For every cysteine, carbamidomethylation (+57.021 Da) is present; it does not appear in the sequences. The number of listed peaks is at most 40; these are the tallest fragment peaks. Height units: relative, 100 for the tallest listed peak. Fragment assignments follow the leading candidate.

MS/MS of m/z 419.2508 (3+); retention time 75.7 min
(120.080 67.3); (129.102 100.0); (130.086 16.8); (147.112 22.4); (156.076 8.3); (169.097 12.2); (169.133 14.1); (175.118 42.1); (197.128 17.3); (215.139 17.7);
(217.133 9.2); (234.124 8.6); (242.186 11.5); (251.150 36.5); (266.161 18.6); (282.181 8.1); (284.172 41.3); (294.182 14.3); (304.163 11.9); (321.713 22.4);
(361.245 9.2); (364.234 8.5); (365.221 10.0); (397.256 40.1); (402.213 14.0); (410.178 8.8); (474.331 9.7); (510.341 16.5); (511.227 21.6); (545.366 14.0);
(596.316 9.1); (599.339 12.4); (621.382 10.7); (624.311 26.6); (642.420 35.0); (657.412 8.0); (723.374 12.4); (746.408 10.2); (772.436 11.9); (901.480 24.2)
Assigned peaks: 147.11 y1 +K, 284.17 y2 +H, 397.26 y3 +L, 510.34 y4 +I, 657.41 y5 +F, 772.44 y6 +D, 901.48 y7 +E, 242.19 b2 +LK, 599.34 b5 +IED, 746.41 b6 +F, 129.10 y1-H2O, 130.09 y1-NH3, 266.16 y2-H2O, 169.13 b3-H2O²⁺, 364.23 int ILH, 120.08 imm. F
Sequence: LKIEDFILHK 0.99
Formula: C60H98N14O15
Calculated mass: 1254.7336 Da
Matched intensity: 52%
Bonds covered: 8 of 9
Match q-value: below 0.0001
Protein's organism: Homo sapiens
Order not fixed by the main ion series: L1-K2

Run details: The sample material stems from Homo sapiens. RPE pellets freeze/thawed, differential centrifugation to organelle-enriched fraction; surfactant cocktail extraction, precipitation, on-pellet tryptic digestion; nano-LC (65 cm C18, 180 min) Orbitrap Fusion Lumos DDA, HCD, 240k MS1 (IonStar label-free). The sample: material: retinal pigment epithelium, organelle-enriched fraction; clinical group: no AMD (Minnesota Grading System stage 1). Protein cleavage by trypsin. Instrument: Orbitrap Fusion Lumos.